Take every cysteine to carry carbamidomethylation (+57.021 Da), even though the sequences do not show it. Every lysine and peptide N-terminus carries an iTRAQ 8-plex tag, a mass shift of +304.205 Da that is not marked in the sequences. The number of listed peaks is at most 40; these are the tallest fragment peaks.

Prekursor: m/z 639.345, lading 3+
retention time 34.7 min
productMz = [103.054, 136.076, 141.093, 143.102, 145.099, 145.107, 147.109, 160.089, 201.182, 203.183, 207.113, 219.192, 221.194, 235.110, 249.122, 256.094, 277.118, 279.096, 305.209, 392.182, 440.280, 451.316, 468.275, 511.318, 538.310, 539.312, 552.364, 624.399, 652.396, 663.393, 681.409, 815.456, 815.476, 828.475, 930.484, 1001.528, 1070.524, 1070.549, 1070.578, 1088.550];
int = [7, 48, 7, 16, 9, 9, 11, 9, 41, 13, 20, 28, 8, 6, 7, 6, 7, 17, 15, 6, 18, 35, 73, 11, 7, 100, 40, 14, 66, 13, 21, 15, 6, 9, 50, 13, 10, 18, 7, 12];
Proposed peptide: YALYDASFETK - 99%
Modified residues: only the fixed ones
Explained intensity: 73%
Protein: Destrin (Dstn, Q9R0P5)
Measured neutral mass: 1915.013 Da
Order not fixed by the main ion series: none
Fragment assignments: imm. Y 136.08; FE-CO internal 249.12; FE internal 277.12; YD internal 279.10; cleaved tag 305.21; LYD internal 392.18; a1 440.28; y1 451.32; b1 468.28; a2 511.32; b2 539.31; y2 552.36; a3 624.40; b3 652.40; y3-H2O 663.39; y3 681.41; b4 815.46; y4 828.48; b5 930.48; b6 1001.53; b7-H2O 1070.55; b7 1088.55

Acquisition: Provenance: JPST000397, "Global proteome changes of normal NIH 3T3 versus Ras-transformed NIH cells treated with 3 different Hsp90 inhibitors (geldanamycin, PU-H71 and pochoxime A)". The sample comes from Mus musculus. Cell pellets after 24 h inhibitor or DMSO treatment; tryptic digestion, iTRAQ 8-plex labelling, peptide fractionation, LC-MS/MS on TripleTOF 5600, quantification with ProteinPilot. Sample conditions: material: cultured fibroblast cells; time: 24 h treatment; medium: DMEM with 10% fetal bovine serum; mixed in run: normal NIH-3T3 and Ras-transformed NIH-3T3 cells treated with vehicle (DMSO), geldanamycin, PU-H71 or pochoxime A. The digesting enzyme was trypsin. Run on TripleTOF 5600.